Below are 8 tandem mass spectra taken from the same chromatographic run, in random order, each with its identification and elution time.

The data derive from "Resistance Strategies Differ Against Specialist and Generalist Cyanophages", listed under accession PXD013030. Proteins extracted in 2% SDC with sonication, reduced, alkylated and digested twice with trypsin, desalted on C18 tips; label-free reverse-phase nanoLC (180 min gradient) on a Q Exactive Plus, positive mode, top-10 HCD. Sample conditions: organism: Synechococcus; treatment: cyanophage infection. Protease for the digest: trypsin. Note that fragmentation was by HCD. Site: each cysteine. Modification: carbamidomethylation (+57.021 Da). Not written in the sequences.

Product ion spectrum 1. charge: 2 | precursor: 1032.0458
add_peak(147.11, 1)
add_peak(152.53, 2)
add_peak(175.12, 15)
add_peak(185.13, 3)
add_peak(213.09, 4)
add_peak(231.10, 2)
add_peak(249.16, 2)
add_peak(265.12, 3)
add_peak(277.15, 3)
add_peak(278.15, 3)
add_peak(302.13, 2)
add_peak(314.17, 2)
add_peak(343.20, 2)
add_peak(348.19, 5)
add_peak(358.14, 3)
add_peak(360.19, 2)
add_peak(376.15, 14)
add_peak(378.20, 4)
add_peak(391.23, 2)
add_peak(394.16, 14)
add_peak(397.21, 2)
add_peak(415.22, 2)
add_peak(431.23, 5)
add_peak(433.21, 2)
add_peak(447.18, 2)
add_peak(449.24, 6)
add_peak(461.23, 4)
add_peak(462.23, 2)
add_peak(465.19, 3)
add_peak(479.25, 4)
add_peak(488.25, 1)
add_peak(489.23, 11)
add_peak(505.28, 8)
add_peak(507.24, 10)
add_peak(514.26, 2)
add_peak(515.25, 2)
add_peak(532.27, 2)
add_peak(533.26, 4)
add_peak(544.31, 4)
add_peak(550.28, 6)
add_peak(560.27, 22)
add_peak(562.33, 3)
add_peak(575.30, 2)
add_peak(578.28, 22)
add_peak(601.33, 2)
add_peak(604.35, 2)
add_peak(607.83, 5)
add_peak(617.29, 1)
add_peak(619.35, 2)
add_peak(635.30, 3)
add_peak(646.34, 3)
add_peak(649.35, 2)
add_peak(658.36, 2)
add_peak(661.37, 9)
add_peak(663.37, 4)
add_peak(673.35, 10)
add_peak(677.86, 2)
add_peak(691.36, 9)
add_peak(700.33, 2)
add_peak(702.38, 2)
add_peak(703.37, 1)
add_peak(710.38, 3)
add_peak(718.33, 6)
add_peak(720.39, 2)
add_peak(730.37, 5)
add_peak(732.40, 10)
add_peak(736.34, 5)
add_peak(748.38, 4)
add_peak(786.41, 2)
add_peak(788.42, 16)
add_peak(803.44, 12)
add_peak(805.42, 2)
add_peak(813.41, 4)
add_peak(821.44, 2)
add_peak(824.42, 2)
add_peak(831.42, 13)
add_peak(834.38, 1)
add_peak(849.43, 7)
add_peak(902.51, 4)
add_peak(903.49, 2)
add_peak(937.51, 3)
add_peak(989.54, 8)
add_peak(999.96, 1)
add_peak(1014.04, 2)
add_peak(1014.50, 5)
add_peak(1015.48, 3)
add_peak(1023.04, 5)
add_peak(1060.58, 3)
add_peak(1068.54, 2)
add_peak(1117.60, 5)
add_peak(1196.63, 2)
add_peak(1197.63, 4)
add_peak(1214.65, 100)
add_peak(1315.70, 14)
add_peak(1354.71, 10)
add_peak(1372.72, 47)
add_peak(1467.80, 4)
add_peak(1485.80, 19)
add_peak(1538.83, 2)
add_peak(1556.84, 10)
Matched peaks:
147.11,y1
278.15,y2
391.23,y3
505.28,y4
604.35,y5
661.37,y6
732.40,y7
803.44,y8
902.51,y9
989.54,y10
1060.58,y11
1117.60,y12
1214.65,y13
607.83,y13²⁺
1315.70,y14
658.36,y14²⁺
1372.72,y15
1485.80,y16
1556.84,y17
231.10,b2
394.16,b3
507.24,b4
578.28,b5
691.36,b6
748.38,b7
849.43,b8
488.25,y4-NH3
786.41,y8-NH3
1196.63,y13-H2O
1197.63,y13-NH3
649.35,y14-H2O²⁺
1354.71,y15-H2O
677.86,y15-H2O²⁺
1467.80,y16-H2O
1538.83,y17-H2O
213.09,b2-H2O
376.15,b3-H2O
489.23,b4-H2O
560.27,b5-H2O
673.35,b6-H2O
730.37,b7-H2O
831.42,b8-H2O
479.25,a4
550.28,a5
663.37,a6
720.39,a7
821.44,a8
1023.04,precursor-H2O²⁺
185.13,int LA
249.16,int YL-CO
265.12,int TY
277.15,int YL
343.20,int ALGT
348.19,int YLA
360.19,int TYL-H2O
378.20,int TYL
449.24,int TYLA
Interpretation: ETYLALGTPGASVAAGVNLMK
Probability: 99%
Alternative assignments: none close
Eluted at 201.8 min

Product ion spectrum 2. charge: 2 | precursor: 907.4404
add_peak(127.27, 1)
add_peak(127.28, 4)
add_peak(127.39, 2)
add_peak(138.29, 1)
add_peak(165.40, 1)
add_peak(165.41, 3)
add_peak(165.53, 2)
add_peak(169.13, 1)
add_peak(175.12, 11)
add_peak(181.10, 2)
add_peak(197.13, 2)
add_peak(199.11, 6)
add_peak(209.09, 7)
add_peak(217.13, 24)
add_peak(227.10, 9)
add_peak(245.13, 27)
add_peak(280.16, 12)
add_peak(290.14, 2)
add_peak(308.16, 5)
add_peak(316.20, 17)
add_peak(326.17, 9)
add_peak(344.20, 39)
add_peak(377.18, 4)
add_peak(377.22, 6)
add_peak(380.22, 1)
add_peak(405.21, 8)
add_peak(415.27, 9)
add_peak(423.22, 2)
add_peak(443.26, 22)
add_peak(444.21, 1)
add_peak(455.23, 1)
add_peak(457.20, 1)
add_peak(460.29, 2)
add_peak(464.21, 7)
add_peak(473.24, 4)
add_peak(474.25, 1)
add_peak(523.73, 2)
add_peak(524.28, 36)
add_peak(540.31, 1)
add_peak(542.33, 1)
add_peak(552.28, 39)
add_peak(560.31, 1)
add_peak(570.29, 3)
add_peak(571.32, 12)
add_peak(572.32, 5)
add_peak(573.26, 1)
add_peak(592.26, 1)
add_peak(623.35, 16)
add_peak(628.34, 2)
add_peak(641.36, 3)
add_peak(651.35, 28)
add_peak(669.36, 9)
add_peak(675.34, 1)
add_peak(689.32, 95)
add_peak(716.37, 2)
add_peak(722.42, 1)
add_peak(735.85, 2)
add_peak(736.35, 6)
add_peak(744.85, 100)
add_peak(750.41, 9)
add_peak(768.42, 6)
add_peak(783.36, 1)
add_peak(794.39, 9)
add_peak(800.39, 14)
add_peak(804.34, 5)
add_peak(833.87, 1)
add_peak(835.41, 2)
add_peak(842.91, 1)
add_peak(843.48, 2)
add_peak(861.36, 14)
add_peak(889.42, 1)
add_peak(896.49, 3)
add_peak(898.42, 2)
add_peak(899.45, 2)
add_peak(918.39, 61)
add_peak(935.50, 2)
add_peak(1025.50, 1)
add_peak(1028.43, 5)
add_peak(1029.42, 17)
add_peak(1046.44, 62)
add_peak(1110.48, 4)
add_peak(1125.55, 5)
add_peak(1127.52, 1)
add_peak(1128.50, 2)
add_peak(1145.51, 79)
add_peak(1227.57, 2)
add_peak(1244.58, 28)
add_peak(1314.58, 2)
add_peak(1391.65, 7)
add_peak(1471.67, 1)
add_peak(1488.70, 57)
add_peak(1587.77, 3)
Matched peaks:
175.12,y1
290.14,y2
377.18,y3
464.21,y4
592.26,y5
689.32,y6
804.34,y7
861.36,y8
918.39,y9
1046.44,y10
523.73,y10²⁺
1145.51,y11
573.26,y11²⁺
1244.58,y12
1391.65,y13
1488.70,y14
744.85,y14²⁺
1587.77,y15
794.39,y15²⁺
227.10,b2
326.17,b3
423.22,b4
570.29,b5
669.36,b6
768.42,b7
896.49,b8
1125.55,b11
1028.43,y10-H2O
1029.42,y10-NH3
1471.67,y14-NH3
735.85,y14-H2O²⁺
736.35,y14-NH3²⁺
209.09,b2-H2O
308.16,b3-H2O
405.21,b4-H2O
552.28,b5-H2O
651.35,b6-H2O
750.41,b7-H2O
935.50,b9-H2O
199.11,a2
641.36,a6
898.42,precursor-H2O²⁺
169.13,int PV-CO
197.13,int PV
217.13,int PF-CO
245.13,int PF
344.20,int VPF
443.26,int VPFV
540.31,int PVPFV
571.32,int PFVVQ
628.34,int PFVVQG
Interpretation: EPVPFVVQGGDPQSSDR
Probability: 99%
Alternative assignments: none close
Eluted at 143.1 min

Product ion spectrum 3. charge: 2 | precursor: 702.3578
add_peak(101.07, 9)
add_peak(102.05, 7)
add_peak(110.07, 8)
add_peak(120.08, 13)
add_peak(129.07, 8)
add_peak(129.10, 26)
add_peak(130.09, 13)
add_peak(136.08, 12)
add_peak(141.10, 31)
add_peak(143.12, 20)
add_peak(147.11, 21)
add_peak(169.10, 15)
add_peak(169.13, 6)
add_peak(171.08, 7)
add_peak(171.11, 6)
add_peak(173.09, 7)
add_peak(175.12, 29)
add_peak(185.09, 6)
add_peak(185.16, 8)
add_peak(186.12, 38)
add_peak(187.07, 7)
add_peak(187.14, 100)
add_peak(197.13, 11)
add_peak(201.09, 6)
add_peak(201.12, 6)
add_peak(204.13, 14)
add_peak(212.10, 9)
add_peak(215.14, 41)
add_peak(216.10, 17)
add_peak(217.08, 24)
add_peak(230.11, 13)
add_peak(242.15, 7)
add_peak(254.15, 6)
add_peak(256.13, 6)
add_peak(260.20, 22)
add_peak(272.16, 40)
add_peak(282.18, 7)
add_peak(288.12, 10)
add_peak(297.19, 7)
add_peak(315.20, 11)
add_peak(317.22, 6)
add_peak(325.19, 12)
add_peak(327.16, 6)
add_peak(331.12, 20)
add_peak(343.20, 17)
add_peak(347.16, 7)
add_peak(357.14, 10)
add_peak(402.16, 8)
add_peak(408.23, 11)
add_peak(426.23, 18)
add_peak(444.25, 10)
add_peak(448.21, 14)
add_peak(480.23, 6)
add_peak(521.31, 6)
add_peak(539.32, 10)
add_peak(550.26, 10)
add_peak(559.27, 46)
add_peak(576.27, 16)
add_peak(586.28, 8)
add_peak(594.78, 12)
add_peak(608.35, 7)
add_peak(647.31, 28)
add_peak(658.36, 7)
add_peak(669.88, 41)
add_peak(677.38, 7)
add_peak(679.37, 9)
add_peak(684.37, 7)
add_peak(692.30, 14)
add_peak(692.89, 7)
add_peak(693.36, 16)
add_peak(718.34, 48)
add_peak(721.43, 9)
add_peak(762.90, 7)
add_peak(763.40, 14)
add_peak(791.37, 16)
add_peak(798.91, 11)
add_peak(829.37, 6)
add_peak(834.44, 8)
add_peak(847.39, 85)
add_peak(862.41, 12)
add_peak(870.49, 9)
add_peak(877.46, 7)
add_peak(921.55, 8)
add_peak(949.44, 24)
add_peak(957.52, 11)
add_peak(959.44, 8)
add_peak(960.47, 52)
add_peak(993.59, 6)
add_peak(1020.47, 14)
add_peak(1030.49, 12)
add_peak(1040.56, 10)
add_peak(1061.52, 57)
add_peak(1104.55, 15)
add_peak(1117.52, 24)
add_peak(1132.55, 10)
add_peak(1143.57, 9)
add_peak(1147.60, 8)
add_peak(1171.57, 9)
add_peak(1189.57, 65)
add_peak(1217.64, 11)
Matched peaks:
175.12,y1
347.16,y3
448.21,y4
576.27,y5
647.31,y6
718.34,y7
847.39,y8
960.47,y9
1061.52,y10
1132.55,y11
1189.57,y12
215.14,b2
272.16,b3
343.20,b4
444.25,b5
829.37,y8-H2O
1171.57,y12-H2O
586.28,y12-H2O²⁺
197.13,b2-H2O
254.15,b3-H2O
325.19,b4-H2O
426.23,b5-H2O
539.32,b6-H2O
187.14,a2
315.20,a4
129.07,int GA
143.12,int LG-CO
171.11,int LG
173.09,int AT
201.09,int EA
212.10,int QT-H2O
230.11,int QT
242.15,int LGA
402.16,int QTGD
101.07,immonium Q
102.05,immonium E
Interpretation: TLGATIEAAQTGDR
Probability: 99%
Alternative assignments: none close
Eluted at 119.5 min

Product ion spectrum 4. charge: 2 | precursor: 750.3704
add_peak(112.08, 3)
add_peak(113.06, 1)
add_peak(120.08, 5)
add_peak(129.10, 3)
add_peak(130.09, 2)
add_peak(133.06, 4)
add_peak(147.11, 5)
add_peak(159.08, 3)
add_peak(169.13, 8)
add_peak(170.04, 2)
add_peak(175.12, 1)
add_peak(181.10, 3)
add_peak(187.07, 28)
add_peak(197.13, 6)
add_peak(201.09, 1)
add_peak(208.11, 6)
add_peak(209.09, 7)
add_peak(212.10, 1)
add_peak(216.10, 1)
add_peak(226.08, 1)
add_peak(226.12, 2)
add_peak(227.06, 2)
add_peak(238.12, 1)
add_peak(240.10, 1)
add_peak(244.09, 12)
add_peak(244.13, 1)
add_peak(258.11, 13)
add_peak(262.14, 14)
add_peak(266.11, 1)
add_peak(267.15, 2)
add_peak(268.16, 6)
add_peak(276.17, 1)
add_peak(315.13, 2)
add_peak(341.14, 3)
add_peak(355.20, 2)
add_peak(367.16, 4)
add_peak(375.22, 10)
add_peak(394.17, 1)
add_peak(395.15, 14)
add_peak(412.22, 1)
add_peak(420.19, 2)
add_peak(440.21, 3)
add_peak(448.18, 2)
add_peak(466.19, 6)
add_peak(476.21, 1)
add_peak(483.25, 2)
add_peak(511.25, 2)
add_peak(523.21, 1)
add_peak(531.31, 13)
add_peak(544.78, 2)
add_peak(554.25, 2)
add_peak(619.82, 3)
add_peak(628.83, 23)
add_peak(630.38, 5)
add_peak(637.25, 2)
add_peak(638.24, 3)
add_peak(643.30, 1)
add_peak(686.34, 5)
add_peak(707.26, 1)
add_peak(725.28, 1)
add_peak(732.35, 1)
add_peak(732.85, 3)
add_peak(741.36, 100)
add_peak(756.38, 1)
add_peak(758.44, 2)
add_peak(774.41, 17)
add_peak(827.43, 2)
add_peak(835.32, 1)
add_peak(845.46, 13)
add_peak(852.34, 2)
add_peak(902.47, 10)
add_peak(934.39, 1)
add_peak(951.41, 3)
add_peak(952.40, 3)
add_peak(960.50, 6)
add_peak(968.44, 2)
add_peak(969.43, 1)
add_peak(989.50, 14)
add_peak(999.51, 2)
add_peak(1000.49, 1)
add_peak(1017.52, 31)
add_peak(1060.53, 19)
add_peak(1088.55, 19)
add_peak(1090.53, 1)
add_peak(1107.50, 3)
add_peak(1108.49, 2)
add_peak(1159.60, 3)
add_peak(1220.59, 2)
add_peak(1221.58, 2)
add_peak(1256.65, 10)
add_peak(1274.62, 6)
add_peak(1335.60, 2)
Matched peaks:
175.12,y1
276.17,y2
774.41,y7
902.47,y9
989.50,y10
1060.53,y11
1159.60,y12
1256.65,y13
628.83,y13²⁺
244.09,b2
341.14,b3
440.21,b4
511.25,b5
827.43,y8-H2O
619.82,y13-H2O²⁺
226.08,b2-H2O
227.06,b2-NH3
216.10,a2
412.22,a4
483.25,a5
741.36,precursor-H2O²⁺
159.08,int AS
169.13,int PV-CO
197.13,int PV
212.10,int PN
226.12,int QP
268.16,int PVA
355.20,int PVAS
Interpretation: DQPVASGAPNSSITR
Probability: 90%
Alternative assignments: none close
Eluted at 85.7 min

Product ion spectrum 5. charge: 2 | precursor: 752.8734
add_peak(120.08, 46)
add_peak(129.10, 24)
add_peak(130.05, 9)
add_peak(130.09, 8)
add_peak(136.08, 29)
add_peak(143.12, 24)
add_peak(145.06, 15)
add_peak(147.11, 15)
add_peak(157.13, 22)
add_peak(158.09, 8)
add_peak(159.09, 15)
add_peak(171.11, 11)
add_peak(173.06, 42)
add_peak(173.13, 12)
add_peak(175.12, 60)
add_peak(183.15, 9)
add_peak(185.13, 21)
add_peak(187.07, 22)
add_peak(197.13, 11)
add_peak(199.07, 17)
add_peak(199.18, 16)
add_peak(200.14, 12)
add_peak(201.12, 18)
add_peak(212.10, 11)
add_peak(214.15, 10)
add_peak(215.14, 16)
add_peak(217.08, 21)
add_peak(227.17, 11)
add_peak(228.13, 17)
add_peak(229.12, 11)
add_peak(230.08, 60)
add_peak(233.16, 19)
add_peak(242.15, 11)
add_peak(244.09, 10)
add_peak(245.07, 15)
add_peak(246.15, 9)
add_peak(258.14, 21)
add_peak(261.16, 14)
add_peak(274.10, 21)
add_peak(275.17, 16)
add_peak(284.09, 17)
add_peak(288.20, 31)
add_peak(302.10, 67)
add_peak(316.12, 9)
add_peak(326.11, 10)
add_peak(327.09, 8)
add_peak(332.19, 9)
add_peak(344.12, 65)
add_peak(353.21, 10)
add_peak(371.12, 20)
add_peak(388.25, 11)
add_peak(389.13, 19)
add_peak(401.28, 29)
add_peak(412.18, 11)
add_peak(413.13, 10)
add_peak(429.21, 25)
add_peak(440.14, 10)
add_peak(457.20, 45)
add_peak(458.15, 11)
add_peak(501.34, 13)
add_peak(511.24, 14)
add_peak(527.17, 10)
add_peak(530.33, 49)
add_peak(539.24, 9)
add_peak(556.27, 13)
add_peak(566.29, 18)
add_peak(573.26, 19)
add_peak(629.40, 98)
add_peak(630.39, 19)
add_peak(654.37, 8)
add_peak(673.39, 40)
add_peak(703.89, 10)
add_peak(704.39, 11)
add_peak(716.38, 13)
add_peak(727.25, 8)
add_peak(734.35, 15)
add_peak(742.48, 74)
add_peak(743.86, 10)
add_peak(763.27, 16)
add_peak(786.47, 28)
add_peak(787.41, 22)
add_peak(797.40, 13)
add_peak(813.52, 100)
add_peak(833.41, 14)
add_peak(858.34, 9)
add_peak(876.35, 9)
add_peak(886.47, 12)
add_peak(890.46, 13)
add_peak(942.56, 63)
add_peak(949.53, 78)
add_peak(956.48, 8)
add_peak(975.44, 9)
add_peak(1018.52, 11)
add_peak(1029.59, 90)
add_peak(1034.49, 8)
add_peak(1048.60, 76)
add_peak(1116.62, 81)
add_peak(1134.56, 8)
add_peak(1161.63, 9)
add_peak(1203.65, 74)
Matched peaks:
175.12,y1
288.20,y2
401.28,y3
530.33,y4
629.40,y5
742.48,y6
813.52,y7
942.56,y8
1029.59,y9
1116.62,y10
1203.65,y11
173.06,b2
302.10,b3
389.13,b4
763.27,b8
876.35,b9
158.09,y1-NH3
284.09,b3-H2O
371.12,b4-H2O
458.15,b5-H2O
858.34,b9-H2O
145.06,a2
274.10,a3
743.86,precursor-H2O²⁺
157.13,int AI-CO
185.13,int AI
187.07,int GE
199.07,int ES-H2O
199.18,int LI-CO
201.12,int VE-CO
217.08,int ES
227.17,int LI
229.12,int VE
Interpretation: DGESSSEAIVELIR
Probability: 99%
Alternative assignments: none close
Eluted at 191.3 min

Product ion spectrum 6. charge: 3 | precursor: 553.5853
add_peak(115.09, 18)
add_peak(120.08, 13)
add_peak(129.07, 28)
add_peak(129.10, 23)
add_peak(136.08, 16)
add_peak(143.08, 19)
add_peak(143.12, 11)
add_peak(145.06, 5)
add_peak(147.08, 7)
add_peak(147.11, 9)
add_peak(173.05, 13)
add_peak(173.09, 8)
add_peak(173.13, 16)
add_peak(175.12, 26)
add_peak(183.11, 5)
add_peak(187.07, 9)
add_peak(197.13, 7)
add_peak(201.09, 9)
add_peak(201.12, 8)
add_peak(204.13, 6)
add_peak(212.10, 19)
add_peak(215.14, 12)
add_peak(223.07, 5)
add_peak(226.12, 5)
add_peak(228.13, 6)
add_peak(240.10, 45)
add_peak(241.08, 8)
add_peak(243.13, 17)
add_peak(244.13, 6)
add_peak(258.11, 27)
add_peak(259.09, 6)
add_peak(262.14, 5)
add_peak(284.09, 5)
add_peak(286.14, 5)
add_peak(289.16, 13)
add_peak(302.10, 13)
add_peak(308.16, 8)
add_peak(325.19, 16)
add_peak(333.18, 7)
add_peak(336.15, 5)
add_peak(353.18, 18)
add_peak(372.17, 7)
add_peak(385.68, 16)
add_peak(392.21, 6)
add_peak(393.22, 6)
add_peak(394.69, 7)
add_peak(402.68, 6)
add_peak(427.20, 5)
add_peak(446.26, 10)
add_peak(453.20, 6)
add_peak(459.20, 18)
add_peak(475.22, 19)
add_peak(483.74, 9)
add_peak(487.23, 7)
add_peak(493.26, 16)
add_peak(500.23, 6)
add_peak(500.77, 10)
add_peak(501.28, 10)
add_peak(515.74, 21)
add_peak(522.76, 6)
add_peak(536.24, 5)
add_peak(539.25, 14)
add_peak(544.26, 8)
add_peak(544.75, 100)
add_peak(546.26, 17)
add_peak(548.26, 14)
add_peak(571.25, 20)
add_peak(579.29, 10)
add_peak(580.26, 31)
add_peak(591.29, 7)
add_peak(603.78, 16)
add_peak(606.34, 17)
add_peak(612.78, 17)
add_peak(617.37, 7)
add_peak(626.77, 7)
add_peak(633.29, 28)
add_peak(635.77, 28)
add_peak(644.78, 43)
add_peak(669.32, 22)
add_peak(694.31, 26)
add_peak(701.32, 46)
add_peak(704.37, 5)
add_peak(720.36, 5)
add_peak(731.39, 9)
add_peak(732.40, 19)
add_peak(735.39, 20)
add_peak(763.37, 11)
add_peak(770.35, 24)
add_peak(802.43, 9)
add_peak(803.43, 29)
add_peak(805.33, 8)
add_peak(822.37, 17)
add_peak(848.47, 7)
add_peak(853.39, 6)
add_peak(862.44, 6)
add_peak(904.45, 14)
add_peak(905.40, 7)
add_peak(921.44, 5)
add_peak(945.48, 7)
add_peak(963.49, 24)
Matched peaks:
175.12,y1
289.16,y3
475.22,y5
546.26,y6
633.29,y7
770.35,y8
385.68,y8²⁺
459.20,y9²⁺
515.74,y10²⁺
580.26,y11²⁺
644.78,y12²⁺
701.32,y13²⁺
258.11,b2
500.23,b4
853.39,y9-CH4SO
427.20,y9-CH4SO²⁺
483.74,y10-CH4SO²⁺
548.26,y11-CH4SO²⁺
571.25,y11-H2O²⁺
612.78,y12-CH4SO²⁺
635.77,y12-H2O²⁺
669.32,y13-CH4SO²⁺
240.10,b2-H2O
241.08,b2-NH3
353.18,b3-H2O
372.17,int LEE
Interpretation: EQLEELM[+15.9949]HSAGEGGR
Probability: 99%
Alternative assignments: none close
Eluted at 100.7 min

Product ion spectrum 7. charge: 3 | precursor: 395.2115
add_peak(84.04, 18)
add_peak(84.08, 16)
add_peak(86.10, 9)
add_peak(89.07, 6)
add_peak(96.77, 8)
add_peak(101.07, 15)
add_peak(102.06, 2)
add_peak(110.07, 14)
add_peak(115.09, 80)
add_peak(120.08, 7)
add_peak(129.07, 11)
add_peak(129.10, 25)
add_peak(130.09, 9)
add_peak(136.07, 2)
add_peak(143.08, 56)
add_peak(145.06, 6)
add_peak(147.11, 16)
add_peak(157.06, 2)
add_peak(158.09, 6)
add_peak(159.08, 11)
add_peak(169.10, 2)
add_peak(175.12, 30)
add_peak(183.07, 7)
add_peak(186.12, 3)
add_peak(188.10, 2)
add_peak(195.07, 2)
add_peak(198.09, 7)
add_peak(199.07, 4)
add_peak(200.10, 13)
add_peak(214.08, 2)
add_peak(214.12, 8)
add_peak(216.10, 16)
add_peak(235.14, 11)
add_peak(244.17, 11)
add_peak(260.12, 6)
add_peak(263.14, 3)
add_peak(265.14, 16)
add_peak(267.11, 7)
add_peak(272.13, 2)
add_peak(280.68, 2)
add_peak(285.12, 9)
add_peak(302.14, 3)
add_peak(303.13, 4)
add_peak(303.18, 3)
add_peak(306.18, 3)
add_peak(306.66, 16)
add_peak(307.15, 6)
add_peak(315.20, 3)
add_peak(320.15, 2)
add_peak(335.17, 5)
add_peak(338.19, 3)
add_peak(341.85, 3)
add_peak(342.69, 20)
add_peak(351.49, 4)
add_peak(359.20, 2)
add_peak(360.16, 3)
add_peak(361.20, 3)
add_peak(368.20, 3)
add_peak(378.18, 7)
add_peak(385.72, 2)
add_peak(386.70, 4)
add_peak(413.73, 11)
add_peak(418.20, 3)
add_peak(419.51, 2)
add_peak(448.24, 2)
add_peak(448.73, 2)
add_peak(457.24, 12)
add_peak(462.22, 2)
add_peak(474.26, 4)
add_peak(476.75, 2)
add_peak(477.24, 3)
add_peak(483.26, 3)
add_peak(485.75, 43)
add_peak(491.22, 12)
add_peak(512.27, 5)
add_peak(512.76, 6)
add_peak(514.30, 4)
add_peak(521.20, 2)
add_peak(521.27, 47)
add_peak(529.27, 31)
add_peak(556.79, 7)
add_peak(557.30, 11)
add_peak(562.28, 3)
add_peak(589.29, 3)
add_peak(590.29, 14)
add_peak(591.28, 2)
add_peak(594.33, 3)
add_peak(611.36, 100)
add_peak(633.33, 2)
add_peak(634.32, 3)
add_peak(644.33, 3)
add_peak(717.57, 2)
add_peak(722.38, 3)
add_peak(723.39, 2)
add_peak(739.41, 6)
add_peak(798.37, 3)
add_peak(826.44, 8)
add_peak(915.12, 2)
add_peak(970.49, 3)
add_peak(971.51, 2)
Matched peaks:
147.11,y1
244.17,y2
514.30,y4
611.36,y5
306.18,y5²⁺
739.41,y6
826.44,y7
413.73,y7²⁺
457.24,y8²⁺
970.49,y9
485.75,y9²⁺
521.27,y10²⁺
556.79,y11²⁺
143.08,b2
214.12,b3
129.10,y1-H2O
130.09,y1-NH3
594.33,y5-NH3
722.38,y6-NH3
448.24,y8-H2O²⁺
448.73,y8-NH3²⁺
476.75,y9-H2O²⁺
477.24,y9-NH3²⁺
512.27,y10-H2O²⁺
512.76,y10-NH3²⁺
462.22,b10-NH3²⁺
115.09,a2
186.12,a3
129.07,int AG
145.06,int GS
188.10,int SQ-CO
198.09,int SQ-H2O
200.10,int AAG
216.10,int SQ
285.12,int SSQ-H2O
303.13,int SSQ
368.20,int PNR
84.04,immonium Q-NH3
84.08,immonium K-NH3
101.07,immonium Q
Interpretation: AAAGSSQPNRPK
Probability: 99%
Alternative assignments: none close
Eluted at 45.7 min

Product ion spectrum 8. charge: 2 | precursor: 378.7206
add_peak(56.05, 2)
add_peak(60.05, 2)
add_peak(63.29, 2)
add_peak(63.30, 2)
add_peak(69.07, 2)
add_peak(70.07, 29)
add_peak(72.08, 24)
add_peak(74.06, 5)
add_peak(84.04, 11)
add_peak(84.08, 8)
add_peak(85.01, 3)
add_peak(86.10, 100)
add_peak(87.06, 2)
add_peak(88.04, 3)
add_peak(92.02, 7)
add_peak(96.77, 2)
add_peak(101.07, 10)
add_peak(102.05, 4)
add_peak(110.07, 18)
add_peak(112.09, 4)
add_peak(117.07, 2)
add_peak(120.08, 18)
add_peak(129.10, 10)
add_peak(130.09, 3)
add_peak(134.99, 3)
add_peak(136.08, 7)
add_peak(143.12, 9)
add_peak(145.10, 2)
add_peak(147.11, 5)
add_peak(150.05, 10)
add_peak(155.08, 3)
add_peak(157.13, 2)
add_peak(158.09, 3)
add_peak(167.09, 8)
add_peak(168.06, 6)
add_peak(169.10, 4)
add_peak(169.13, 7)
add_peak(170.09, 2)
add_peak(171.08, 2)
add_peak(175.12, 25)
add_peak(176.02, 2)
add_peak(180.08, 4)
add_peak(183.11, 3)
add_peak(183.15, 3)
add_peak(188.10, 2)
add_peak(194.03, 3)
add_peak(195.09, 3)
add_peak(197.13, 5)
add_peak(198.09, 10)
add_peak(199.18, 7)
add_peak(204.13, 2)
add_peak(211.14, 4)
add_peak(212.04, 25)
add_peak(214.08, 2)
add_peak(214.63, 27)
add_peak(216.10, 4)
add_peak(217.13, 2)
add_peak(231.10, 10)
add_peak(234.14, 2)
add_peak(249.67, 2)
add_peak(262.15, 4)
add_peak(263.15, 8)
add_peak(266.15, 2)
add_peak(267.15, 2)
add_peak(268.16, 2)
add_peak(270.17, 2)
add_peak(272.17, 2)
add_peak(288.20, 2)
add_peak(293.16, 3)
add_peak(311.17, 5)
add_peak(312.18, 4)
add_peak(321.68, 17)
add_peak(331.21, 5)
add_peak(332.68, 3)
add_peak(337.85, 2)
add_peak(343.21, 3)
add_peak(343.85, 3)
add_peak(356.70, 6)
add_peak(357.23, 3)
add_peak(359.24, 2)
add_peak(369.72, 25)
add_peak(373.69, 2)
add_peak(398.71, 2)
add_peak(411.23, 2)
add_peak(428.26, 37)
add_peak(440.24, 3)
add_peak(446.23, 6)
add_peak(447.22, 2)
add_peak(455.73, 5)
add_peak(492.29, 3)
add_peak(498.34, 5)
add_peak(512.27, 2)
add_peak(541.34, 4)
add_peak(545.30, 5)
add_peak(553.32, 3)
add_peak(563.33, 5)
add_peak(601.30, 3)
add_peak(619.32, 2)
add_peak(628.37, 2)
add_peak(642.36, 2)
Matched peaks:
175.12,y1
331.21,y3
428.26,y4
214.63,y4²⁺
541.34,y5
628.37,y6
216.10,b2
158.09,y1-NH3
411.23,y4-NH3
198.09,b2-H2O
311.17,b3-H2O
101.07,a1
188.10,a2
155.08,int PG
183.15,int IP-CO
211.14,int IP
268.16,int IPG
60.05,immonium S
70.07,immonium P
72.08,immonium V
84.04,immonium Q-NH3
86.10,immonium L/I
112.09,immonium R-NH3
Interpretation: QSIPGVR
Probability: 98%
Alternative assignments: none close
Eluted at 81.6 min